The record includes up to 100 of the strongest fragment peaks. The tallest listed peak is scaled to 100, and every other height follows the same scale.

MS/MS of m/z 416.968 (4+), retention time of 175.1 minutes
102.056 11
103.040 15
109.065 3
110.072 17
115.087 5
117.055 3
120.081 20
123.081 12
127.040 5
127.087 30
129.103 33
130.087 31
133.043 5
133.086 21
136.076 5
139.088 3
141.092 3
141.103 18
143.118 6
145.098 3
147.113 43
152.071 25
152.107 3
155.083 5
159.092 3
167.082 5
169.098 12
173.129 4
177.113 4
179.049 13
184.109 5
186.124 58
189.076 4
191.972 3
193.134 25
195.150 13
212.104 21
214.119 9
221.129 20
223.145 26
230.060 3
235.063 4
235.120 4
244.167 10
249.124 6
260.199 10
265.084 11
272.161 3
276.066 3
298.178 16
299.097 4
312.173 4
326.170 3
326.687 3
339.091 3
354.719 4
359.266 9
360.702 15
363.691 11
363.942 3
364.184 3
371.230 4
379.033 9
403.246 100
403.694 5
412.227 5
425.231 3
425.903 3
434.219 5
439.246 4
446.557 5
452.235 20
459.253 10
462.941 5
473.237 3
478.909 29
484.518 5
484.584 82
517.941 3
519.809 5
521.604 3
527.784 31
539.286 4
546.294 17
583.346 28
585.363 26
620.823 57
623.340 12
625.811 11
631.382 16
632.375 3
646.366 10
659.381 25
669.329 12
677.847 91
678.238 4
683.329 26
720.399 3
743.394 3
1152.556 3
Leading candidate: NVPNWHRDLVRVC(cam)
Probability correct: 0.99
Modified residues: carbamidomethylation on C13 | Elemental formula: C72H113N25O19S | Intensity explained: 32% | Species: Homo sapiens | Order not shown by the fragments: N1-V2, R7-D8, L9-V10, R11-V12
Fragment annotation:
- 110.072: imm. H
- 133.043: imm. C(cam)
- 159.092: imm. W
- 179.049: y1
- 186.124: a2
- 214.119: b2
- 363.691: y11^4
- 363.942: y11^4 M+1
- 434.219: y3
- 452.235: y10^3
- 459.253: y7^2
- 484.584: y11^3
- 527.784: y8^2
- 620.823: y9^2
- 646.366: y5
- 669.329: y10-NH3^2
- 677.847: y10^2
- 743.394: y6-H2O

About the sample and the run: Sample: Homo sapiens. Which fragmentation method? HCD.